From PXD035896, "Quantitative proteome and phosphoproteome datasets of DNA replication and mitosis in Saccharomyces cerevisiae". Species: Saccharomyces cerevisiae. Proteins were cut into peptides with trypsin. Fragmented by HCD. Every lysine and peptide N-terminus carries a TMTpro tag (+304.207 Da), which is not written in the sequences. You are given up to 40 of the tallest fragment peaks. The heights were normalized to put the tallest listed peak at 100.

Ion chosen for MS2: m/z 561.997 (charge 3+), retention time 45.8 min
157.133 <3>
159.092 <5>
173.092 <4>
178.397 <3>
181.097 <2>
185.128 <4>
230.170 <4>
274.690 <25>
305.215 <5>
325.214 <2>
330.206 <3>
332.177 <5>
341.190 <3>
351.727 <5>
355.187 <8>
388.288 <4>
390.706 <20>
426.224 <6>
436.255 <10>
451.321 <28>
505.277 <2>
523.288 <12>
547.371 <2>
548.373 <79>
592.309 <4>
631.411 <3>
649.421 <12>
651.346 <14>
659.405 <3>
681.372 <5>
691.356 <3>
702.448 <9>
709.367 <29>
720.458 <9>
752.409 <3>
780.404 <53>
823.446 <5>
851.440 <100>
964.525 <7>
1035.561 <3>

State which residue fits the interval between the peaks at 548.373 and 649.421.
The distance between the peaks is 101.048, which fits the residue mass of threonine (T), 101.048.

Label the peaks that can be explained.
[(451.32, "y1"), (548.37, "y2"), (274.69, "y2^2"), (649.42, "y3"), (325.21, "y3^2"), (720.46, "y4"), (436.26, "b1"), (523.29, "b2"), (709.37, "b3"), (780.40, "b4"), (851.44, "b5"), (964.53, "b6"), (1035.56, "b7"), (631.41, "y3-H2O"), (702.45, "y4-H2O"), (351.73, "y4-H2O^2"), (505.28, "b2-H2O"), (691.36, "b3-H2O"), (681.37, "a3"), (752.41, "a4"), (823.45, "a5"), (157.13, "int. AI-CO"), (173.09, "int. AT"), (185.13, "int. AI"), (159.09, "imm. W"), (305.22, "whole tag")]

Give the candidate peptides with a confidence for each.
MSWAAIATPK
Match probability: 99%

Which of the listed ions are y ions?
y1, y2, y3 and y4.

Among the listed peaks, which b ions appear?
b1, b2, b3, b4, b5, b6 and b7.

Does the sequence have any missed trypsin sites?
Count: 0.